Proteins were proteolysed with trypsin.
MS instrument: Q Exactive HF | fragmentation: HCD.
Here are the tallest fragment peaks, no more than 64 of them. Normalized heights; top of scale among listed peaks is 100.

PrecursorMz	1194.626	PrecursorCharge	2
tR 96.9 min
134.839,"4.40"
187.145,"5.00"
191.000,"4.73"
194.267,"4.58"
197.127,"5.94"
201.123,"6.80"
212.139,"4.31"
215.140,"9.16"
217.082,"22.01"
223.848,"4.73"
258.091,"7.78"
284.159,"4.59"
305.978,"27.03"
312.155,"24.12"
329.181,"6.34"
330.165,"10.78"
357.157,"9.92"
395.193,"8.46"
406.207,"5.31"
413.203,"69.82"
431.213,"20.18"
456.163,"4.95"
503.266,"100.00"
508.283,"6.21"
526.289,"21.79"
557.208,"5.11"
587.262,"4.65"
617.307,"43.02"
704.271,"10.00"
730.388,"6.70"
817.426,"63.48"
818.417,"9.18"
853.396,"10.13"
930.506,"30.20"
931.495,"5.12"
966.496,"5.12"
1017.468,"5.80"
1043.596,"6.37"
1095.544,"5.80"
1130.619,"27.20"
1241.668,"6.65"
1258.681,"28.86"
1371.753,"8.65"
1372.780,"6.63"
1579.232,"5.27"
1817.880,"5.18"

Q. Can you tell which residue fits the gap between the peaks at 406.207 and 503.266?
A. The gap equals 97.059 and corresponds to proline (P), which has a residue mass of 97.053.

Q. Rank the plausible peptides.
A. DTITINTEEIQSIISLNPC[+57.0215]VK (0.90)

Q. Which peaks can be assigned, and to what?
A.
int. TI-CO 187.145
int. TI-H2O 197.127
int. SI 201.123
int. TI 215.140
b2 217.082
int. PC[+57.0215] 258.091
b3-H2O 312.155
int. TIN 329.181
b3 330.165
int. PC[+57.0215]V 357.157
y3 406.207
b4-H2O 413.203
b4 431.213
y4 503.266
b5-H2O 526.289
y5 617.307
y6 730.388
y7 817.426
y8 930.506
b9 1017.468
y9 1043.596
y10 1130.619
y11-NH3 1241.668
y11 1258.681
y12 1371.753

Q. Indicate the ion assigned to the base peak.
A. m/z 503.266, ion y4, the last 4 residues (PCVK), charge 1+.

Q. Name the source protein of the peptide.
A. Spore coat protein (sipL, Q181G7), residues 175 to 195.

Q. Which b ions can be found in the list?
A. b2, b3, b4 and b9.